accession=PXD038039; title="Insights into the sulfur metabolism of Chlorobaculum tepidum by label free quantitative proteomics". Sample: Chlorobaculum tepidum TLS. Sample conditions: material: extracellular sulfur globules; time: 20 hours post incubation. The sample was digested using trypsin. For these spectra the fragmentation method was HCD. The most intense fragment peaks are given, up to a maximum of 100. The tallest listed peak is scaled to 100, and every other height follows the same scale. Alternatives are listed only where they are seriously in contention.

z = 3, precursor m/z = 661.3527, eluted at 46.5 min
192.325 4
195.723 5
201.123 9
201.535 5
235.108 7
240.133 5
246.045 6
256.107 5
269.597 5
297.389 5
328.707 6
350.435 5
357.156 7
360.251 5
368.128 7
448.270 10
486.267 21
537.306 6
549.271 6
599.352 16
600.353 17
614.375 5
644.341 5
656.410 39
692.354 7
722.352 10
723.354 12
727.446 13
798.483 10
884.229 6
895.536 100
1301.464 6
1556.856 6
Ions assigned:
y6 656.410
y6++ 328.707
y7 +A 727.446
y8 +A 798.483
y9 +P 895.536
y9++ 448.270
b2 +VT 201.123
internal-PAA 240.133
internal-GM[+15.9949]Y 368.128
internal-PAAPTV 537.306
ID: VTTSAIGM[+15.9949]YFPAAPTVALR
Reliability: good, 90%
Modifications: oxidation on M8
Calculated mass: 1981.0343 Da
Mass error: +1.0 ppm
Bond coverage: 5 of 18
Source protein: Phosphatidylglycerol--prolipoprotein diacylglyceryl transferase (lgt, Q8KDG0)
Position in protein: 171-189
Taxon: Chlorobaculum tepidum
Precursor neutral mass: 1981.036 Da